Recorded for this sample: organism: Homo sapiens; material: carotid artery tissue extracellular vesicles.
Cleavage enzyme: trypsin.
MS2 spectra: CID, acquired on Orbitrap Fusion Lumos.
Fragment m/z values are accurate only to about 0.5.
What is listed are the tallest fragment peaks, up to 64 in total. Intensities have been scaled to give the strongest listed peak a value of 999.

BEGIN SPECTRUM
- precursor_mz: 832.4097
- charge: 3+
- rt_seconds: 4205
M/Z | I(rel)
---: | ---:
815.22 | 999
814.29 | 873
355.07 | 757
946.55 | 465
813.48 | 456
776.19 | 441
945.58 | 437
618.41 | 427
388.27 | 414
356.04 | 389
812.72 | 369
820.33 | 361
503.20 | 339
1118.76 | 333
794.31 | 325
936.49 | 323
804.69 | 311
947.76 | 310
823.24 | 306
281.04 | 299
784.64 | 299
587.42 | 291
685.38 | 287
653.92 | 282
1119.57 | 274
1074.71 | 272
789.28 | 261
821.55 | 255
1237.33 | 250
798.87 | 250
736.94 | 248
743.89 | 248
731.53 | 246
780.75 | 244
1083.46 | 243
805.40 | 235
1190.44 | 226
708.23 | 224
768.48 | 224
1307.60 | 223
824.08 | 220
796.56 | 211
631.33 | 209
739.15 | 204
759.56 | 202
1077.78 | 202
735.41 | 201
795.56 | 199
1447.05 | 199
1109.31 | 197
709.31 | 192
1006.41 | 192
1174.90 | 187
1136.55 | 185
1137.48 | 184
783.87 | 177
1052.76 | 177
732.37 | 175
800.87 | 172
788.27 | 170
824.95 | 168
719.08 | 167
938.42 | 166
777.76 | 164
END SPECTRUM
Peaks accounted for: {"y4": 388.27, "y6 +AQ": 587.42, "y9 +NPF": 945.58, "y10 +E": 1074.71, "y14++": 736.94, "y15++ +S": 780.75, "b10": 936.49, "b12 +SL": 1136.55, "b13++ +V": 618.41, "b14++ +A": 653.92, "b16++ +DE": 776.19, "b23++": 1118.76, "y8-H2O": 813.48, "b9-NH3": 820.33, "b11-NH3": 1006.41}
Candidate: VSNGAGTM[+31.9898]SVSLVADENPFAQGALK
Certainty: 35%
Measured neutral mass: 2494.207 Da